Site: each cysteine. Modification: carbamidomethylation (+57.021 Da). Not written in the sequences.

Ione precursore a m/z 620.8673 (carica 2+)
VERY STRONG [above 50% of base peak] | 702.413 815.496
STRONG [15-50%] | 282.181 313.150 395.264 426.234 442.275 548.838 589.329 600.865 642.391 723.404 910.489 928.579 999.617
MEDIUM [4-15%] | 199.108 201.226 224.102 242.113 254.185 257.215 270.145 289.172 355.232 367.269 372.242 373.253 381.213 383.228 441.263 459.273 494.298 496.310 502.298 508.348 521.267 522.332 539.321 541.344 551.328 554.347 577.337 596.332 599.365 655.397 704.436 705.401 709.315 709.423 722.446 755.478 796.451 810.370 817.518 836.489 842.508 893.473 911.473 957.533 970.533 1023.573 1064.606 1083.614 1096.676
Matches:
1. [Carbamyl]-TPAILISEVVR [0.99]
Calculated monoisotopic mass: 1239.7187 Da
Error: +1.1 ppm
Matched intensity: 54%
Backbone bonds with an ion: 8 of 10
Fragment assignments: b2-H2O (224.102); b2 (242.113); int. PAI (282.181); b3 (313.150); y3 (373.253); int. PAIL (395.264); b4 (426.234); y4 (502.298); int. PAILI (508.348); b5 (539.321); y10²⁺ (548.838); y5 (589.329); y6 (702.413); y7 (815.496); y8 (928.579); y9 (999.617); y10 (1096.676)

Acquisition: Sample organism: Homo sapiens. Recorded for this sample: strain: BT-474; material: cultured breast cancer cells; extract: full proteome, hydrophilic strong anion exchange fractionation; fraction: 4. Digestion was done with trypsin. MS/MS fragmentation: HCD.